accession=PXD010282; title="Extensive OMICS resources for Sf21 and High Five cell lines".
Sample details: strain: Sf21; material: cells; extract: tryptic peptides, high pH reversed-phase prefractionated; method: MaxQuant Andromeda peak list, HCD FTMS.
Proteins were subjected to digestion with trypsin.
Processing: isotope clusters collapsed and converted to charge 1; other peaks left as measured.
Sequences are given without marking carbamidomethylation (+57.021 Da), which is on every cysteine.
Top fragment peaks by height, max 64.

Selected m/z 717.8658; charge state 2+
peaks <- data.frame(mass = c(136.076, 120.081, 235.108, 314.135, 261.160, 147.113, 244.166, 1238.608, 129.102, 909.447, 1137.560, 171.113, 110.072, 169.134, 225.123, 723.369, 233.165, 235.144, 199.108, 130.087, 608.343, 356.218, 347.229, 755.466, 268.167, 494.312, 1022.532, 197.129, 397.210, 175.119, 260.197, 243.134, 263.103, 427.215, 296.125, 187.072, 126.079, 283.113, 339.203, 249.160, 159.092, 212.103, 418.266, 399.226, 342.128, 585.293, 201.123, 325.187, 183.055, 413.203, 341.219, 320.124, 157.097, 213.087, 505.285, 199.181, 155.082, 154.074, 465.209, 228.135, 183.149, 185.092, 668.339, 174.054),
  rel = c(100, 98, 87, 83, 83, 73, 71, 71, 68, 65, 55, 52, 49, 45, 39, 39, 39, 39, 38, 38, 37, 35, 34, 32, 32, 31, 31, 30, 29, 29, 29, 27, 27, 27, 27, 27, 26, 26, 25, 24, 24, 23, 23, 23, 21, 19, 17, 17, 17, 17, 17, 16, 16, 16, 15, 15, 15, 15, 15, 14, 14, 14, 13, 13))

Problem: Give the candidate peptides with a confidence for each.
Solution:
1. VPTDLWDW[Trp->Kynurenin]ASLK [90%]

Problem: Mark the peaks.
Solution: 129.102 [y1-H2O], 130.087 [y1-NH3], 147.113 [y1], 159.092 [Imm-W], 169.134 [a2], 197.129 [b2], 260.197 [y2], 296.125 [internal-PTD-H2O], 314.135 [internal-PTD], 347.229 [y3], 413.203 [b4], 418.266 [y4], 608.343 [y5], 668.339 [y11^2], 723.369 [y6], 909.447 [y7], 1022.532 [y8], 1137.560 [y9], 1238.608 [y10]

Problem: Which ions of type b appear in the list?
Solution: b2 and b4.

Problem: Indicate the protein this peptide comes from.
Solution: Ribonucleoside-diphosphate reductase (LOC118281586, A0A9R0DJZ0, Spodoptera frugiperda), residues 580 to 591 (not unique: other genes encoding it, 2).

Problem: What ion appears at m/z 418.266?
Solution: m/z 418.266 = y4; the last 4 residues (ASLK), charge 1+.

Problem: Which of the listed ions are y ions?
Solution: y1, y2, y3, y4, y5, y6, y7, y8, y9, y10 and y11.